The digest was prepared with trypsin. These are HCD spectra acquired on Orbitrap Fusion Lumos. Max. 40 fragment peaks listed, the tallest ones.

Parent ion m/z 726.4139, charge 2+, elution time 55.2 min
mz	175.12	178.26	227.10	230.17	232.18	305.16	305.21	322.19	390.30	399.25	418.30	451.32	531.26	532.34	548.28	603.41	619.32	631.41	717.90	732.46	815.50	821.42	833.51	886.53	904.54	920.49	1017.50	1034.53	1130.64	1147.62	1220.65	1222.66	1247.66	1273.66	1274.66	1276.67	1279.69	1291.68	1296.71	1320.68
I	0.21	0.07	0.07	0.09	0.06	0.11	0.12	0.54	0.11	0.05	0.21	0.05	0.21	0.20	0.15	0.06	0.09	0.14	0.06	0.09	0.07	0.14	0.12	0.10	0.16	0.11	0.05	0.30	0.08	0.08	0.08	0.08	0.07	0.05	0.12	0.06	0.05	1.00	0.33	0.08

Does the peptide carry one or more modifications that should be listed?
Modified: yes (a TMTpro tag on the N-terminus).

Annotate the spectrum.
| m/z | ion |
|---|---|
| 322.19 | y2 |
| 1034.53 | y9 |
| 418.30 | b1 |
| 175.12 | y1 |
| 531.26 | y4-NH3 |
| 532.34 | b2 |
| 904.54 | b6 |
| 548.28 | y4 |
| 821.42 | y7 |
| 631.41 | b3 |
| 305.21 | tag ion |
| 833.51 | b5 |
| 390.30 | a1 |
| 305.16 | y2-NH3 |
| 920.49 | y8 |
| 886.53 | b6-H2O |
| 619.32 | y5 |
| 732.46 | b4 |
| 1130.64 | b8 |
| 815.50 | b5-H2O |
| 227.10 | int(PE) |
| 717.90 | prec-NH3++ |
| 603.41 | a3 |
| 1017.50 | y9-NH3 |

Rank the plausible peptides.
1. (+304.21)-LNVTTAPEFR (prob. 99%)